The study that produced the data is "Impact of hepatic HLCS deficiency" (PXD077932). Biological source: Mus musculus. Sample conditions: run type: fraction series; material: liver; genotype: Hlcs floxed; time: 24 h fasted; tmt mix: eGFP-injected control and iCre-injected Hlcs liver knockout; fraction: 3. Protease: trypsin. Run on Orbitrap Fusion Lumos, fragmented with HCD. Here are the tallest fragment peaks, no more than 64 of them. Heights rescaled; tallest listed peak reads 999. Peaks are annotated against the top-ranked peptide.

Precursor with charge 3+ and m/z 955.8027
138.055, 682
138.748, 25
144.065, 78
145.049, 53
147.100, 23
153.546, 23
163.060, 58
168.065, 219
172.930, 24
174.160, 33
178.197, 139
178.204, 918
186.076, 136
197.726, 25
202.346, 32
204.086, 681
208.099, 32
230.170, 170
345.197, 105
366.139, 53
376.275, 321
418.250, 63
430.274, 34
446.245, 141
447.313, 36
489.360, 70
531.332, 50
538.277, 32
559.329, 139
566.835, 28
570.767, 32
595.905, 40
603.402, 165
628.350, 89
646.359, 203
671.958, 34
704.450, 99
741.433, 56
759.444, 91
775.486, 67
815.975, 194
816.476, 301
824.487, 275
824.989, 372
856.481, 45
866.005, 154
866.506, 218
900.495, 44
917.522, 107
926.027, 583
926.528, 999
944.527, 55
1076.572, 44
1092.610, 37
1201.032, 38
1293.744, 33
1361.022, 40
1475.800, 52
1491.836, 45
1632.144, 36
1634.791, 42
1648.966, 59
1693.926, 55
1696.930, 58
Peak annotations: 376.275 (y1), 489.360 (y2), 603.402 (y3), 704.450 (y4), 775.486 (y5), 345.197 (b1), 446.245 (b2), 559.329 (b3), 646.359 (b4), 759.444 (b5), 944.527 (b7), 628.350 (b4-H2O), 741.433 (b5-H2O), 418.250 (a2), 531.332 (a3), 138.055 (HexNAc fragment), 144.065 (HexNAc fragment), 168.065 (HexNAc-2H2O), 186.076 (HexNAc-H2O), 204.086 (HexNAc), 366.139 (HexHexNAc), 824.487 (Y0^2+), 926.027 (Y1^2+), 230.170 (tag ion), 824.989 (Y0^2+ isotope), 926.528 (Y1^2+ isotope)
Suggested sequence: (tmt)-DTLSIN(HexNAc2Hex5)ATNIK(tmt) isolated at M+1
Posterior probability: 0.90
Modifications: a TMT 6/10/11-plex tag on the N-terminus, an N-glycan of composition HexNAc2Hex5 on N6 and a TMT 6/10/11-plex tag on K11 | Molecular formula: C112[13C]8H204N18[15N]2O58 | Intensity explained: 65% | Cleavages seen: 10 of 10 | Observed mass: 2864.386 Da (M+1 peak)